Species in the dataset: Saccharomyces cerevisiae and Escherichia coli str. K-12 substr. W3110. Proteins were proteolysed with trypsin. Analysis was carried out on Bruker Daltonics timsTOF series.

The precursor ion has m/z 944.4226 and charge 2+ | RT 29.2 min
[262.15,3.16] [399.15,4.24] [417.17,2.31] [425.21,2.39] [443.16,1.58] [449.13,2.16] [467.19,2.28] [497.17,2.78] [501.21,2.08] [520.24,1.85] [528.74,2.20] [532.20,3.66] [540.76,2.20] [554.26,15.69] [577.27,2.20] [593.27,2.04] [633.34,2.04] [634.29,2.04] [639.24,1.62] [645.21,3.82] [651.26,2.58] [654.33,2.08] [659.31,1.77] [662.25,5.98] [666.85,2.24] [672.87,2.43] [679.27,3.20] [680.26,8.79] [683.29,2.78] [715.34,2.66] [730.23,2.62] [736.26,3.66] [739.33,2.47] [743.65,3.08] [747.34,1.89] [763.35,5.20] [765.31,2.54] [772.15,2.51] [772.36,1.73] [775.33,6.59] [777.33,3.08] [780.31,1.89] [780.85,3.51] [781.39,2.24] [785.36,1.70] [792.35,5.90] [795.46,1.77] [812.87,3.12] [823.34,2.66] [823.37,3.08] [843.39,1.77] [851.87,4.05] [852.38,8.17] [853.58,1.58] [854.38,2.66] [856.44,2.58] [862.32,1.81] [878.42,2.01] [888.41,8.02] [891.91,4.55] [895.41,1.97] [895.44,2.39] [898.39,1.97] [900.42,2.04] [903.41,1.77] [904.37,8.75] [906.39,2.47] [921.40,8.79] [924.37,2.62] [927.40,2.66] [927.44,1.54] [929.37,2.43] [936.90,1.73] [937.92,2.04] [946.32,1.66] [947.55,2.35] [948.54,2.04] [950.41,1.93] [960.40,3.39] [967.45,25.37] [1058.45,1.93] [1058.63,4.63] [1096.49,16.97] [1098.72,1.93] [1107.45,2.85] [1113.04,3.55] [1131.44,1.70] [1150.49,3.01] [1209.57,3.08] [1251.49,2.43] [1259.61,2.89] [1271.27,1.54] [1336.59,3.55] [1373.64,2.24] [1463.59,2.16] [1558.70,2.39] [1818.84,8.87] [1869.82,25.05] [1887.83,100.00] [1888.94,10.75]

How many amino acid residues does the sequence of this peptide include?
Number of residues: 17.

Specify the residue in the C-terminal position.
Arginine, i.e. R.

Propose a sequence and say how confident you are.
NAGSSDFLEGEQVEYSR (near certain, 99%)

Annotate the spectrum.
  262.15 y2
  417.17 b5
  425.21 y3
  520.24 int QVEY
  532.20 b6
  554.26 y4
  662.25 b7-NH3
  679.27 b7
  775.33 b8-NH3
  781.39 y6
  792.35 b8
  823.37 y14++
  851.87 y15++
  904.37 b9-NH3
  921.40 b9
  950.41 y8-NH3
  960.40 b10-H2O
  967.45 y8
  1096.49 y9
  1107.45 b11
  1209.57 y10
  1558.70 y13
  1887.83 parent

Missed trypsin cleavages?
Missed cleavages: none.

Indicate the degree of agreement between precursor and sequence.
A theoretical m/z of 944.4214 puts the error at +1.3 ppm.